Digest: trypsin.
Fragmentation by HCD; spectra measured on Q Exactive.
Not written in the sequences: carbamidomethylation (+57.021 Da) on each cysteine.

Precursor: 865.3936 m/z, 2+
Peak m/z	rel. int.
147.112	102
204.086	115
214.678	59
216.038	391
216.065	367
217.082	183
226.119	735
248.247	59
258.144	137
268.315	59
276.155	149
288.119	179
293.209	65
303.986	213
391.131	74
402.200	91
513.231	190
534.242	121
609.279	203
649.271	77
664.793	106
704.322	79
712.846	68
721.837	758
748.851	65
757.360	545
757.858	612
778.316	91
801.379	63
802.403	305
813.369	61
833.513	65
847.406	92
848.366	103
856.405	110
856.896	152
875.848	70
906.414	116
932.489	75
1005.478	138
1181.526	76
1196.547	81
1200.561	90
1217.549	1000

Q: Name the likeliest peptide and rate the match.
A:
1. TDAPQPDVKEDEEEK (prob. 0.99)

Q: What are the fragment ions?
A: y1 147.112, b2 217.082, int. PQ 226.119, y2-18 258.144, y2 276.155, b3 288.119, b5 513.231, y4 534.242, y10^2 609.279, y5 649.271, y11-17^2 664.793, y12^2 721.837, y13-17^2 748.851, y13^2 757.360, y13^2+i 757.858, y6 778.316, y7 906.414, y8 1005.478, b11 1196.547, y10 1217.549

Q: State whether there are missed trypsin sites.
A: Yes: after K9 (1 in all).